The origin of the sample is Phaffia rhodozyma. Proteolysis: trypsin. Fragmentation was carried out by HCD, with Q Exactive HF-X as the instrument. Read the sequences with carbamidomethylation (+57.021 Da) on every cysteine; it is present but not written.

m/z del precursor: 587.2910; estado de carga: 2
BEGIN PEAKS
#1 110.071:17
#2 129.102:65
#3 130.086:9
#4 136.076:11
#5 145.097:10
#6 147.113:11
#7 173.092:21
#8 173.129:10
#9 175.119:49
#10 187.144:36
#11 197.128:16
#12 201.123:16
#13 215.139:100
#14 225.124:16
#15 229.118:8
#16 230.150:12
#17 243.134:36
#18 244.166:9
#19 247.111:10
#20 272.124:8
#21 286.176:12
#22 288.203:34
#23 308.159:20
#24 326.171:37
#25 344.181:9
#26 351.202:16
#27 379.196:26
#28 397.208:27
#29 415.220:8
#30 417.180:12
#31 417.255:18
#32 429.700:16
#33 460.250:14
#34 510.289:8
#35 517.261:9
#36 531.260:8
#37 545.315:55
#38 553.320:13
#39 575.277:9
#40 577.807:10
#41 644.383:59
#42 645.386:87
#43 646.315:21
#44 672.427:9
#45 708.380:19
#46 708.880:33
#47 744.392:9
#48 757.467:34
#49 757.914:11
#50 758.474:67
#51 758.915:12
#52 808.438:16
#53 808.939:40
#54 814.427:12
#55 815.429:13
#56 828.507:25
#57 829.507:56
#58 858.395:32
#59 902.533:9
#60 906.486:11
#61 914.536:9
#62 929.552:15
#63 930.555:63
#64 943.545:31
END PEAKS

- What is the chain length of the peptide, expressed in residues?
  Residue count: 11.

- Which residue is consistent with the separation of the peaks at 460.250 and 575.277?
  They sit 115.027 apart, and that matches asparagine (N) with deamidation (residue mass 115.027).

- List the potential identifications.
  1. TLTPDAN[+0.9840]GDLR, 99%

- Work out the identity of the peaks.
  y1 (175.119); a2 (187.144); b2-H2O (197.128); b2 (215.139); y2 (288.203); y8++ (429.700); y4 (460.250); y5 (575.277); y6 (646.315); y8 (858.395)

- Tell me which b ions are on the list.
  b2.

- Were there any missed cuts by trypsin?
  None were missed.

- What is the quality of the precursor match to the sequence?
  The deviation from the calculated m/z of 587.2909 is +0.1 ppm.